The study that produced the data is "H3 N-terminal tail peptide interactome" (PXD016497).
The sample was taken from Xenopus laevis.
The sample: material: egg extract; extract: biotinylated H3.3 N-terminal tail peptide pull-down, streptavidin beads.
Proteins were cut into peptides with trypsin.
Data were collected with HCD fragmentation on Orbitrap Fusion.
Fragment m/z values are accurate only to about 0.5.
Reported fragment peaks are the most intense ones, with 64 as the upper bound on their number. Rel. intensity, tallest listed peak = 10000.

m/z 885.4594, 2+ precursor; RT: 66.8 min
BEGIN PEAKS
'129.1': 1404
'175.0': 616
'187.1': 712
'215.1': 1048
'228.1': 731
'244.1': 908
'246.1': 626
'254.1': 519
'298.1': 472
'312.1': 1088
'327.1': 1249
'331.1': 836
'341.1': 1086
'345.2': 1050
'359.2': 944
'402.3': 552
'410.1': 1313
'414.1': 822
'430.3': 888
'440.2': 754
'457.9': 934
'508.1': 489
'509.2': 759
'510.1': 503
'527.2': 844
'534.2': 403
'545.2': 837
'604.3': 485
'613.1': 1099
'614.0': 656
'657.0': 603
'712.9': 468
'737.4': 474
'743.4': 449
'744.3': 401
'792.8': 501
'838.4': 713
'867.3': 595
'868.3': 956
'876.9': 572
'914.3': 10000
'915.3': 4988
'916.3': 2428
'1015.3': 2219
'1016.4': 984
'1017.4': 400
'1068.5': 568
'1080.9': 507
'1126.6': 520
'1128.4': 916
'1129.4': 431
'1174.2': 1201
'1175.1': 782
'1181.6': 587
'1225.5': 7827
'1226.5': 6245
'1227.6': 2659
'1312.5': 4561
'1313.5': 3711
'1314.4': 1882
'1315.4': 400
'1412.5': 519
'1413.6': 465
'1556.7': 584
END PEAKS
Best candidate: ITGSVSPLTPGPEEVMR
Assignment confidence: 99%
Other possibilities: none close
Molecular formula: C76H128N20O26S; Calculated monoisotopic mass: 1768.9029 Da; Precursor mass error: +0.7 ppm; Share of listed intensity explained: 66%; Cleavages seen: 9 of 16; Residues the ladder does not order: I1-T2, G3-S4, P10-E13, E14-M16
Annotated peaks:
175.0: y_1
187.1: a_2
215.1: b_2
244.1: a_3
254.1: b_3-H2O
331.1: a_4
341.1: b_4-H2O
359.2: b_4
430.3: a_5
440.2: b_5-H2O
457.9: y_8++
508.1: y_9++
527.2: b_6-H2O
534.2: y_4
545.2: b_6
604.3: y_11-H2O++
613.1: y_11++
737.4: b_8-H2O
838.4: b_9-H2O
914.3: y_8
915.3: y_8 isotope
1015.3: y_9
1016.4: y_9 isotope
1128.4: y_10
1129.4: y_10 isotope
1225.5: y_11
1226.5: y_11 isotope
1312.5: y_12
1313.5: y_12 isotope